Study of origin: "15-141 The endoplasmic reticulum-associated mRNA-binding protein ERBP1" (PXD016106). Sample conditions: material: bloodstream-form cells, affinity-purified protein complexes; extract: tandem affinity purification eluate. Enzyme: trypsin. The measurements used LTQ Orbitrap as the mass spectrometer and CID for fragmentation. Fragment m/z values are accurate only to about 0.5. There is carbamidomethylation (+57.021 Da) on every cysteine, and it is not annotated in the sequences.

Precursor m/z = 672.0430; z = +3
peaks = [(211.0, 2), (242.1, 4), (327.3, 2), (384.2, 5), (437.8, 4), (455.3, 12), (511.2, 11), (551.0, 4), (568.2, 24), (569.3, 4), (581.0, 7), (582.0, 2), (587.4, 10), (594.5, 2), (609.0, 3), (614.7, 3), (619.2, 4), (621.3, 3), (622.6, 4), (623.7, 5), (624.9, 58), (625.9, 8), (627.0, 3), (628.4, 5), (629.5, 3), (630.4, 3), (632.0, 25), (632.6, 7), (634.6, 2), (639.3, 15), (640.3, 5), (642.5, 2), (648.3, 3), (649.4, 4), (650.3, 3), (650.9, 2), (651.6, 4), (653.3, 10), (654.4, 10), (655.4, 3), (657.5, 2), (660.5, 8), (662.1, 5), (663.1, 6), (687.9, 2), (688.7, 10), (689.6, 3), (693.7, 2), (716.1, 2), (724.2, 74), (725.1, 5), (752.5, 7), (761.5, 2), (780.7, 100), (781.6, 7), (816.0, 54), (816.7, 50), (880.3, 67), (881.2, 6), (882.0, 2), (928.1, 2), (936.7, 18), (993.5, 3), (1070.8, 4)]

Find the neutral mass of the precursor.
M = (m/z − 1.00728) × 3 = 2013.107 Da.

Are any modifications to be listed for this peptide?
Yes, the peptide bears oxidation on M17.

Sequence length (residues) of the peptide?
Number of residues: 19.

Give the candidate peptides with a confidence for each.
AALQAIALQLNDVVGSM[Oxidation]KR (confidence 0.99)

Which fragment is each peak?
384.2 [b4]; 455.3 [b5]; 511.2 [y9^2+]; 568.2 [b6 or y10^2+]; 587.4 [y16^3+]; 621.3 [b7-H2O]; 624.9 [y17^3+]; 632.0 [y11^2+]; 639.3 [b7]; 640.3 [b7 13C]; 688.7 [y12^2+]; 724.2 [y13^2+]; 752.5 [b8]; 780.7 [y14^2+]; 816.0 [y15^2+]; 880.3 [b9 or y16^2+]; 936.7 [y17^2+]; 993.5 [b10]